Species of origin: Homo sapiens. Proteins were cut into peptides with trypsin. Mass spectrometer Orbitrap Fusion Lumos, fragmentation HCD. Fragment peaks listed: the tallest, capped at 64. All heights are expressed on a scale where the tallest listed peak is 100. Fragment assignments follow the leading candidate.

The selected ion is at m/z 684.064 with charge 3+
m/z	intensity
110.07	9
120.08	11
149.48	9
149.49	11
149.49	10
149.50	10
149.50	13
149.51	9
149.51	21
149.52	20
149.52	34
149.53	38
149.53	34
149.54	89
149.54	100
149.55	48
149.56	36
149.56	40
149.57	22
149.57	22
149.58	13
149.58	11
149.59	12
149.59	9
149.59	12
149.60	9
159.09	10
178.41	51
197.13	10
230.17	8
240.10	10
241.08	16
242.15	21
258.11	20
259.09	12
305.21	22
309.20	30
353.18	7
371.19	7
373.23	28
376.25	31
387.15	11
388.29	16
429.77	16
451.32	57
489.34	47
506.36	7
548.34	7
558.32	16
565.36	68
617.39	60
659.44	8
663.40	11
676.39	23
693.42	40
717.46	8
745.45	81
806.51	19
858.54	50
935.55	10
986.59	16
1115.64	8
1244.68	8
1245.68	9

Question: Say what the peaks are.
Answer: {"451.32": "y1", "565.36": "y2", "693.42": "y3", "806.51": "y4", "935.55": "y5", "376.25": "b1", "489.34": "b2", "617.39": "b3", "745.45": "b4", "858.54": "b5", "986.59": "b6", "1115.64": "b7", "1244.68": "b8", "548.34": "y2-NH3", "676.39": "y3-NH3", "717.46": "a4", "353.18": "int(LQE-H2O)", "371.19": "int(LQE)", "387.15": "int(QEE)", "305.21": "cleaved tag", "1245.68": "b8 isotope"}

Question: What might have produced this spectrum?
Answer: [TMTpro]-ALQQLQEELQNK[TMTpro] (prob. 99%)

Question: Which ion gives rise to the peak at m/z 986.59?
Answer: m/z 986.59 = b6; the first 6 residues (ALQQLQ), charge 1+.